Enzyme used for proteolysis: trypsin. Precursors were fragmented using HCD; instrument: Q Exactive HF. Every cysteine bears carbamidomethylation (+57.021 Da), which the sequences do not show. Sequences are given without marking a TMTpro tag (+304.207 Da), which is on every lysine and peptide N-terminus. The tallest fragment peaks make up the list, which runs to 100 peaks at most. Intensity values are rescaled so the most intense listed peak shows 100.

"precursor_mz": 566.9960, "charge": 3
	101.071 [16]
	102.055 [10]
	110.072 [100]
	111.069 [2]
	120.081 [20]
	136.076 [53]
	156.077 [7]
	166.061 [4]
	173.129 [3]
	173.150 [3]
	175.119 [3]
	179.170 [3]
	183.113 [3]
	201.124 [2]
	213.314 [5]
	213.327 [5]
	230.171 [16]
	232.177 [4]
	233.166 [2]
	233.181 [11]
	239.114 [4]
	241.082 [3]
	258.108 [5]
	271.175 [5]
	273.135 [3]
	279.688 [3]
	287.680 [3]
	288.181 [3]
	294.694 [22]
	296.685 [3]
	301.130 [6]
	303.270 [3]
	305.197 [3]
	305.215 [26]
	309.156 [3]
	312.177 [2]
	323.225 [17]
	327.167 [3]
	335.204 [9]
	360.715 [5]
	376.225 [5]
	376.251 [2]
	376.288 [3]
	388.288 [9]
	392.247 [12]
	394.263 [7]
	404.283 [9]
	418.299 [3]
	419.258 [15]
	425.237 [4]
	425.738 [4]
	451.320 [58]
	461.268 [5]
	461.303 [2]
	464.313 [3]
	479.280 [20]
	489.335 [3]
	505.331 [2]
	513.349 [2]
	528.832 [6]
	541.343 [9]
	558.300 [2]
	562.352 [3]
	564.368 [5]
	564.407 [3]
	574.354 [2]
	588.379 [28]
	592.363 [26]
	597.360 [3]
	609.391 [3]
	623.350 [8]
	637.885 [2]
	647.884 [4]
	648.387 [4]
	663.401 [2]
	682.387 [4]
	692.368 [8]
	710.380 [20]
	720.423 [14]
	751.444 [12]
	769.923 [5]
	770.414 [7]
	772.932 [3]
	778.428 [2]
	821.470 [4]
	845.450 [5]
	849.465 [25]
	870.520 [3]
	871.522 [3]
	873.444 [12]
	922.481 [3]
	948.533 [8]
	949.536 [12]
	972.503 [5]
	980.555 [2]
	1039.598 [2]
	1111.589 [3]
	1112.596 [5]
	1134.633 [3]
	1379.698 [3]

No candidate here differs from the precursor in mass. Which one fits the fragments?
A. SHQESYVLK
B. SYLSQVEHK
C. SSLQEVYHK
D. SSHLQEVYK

Candidate C. Ion types: b and y; matched: 4 for A, 5 for B, 12 for C and 3 for D.

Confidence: 99%
Peak labels: Imm-H at 110.07, y1 at 451.32, Imm-Y at 136.08, y2 at 588.38, b3 at 592.36, tag ion at 305.22, b5 at 849.47, y2²⁺ at 294.69, b2 at 479.28, Imm-Q at 101.07, b4 at 720.42, b1 at 392.25, y3 at 751.44, Imm-E at 102.06, b6 at 948.53, YH internal at 301.13, y3²⁺ at 376.23, QE internal at 258.11, b2-H2O at 461.27, a3 at 564.37, a5 at 821.47, SL-H2O internal at 183.11, b7 at 1111.59, YH-CO internal at 273.14, SL-CO internal at 173.13, SL internal at 201.12, b3-H2O at 574.35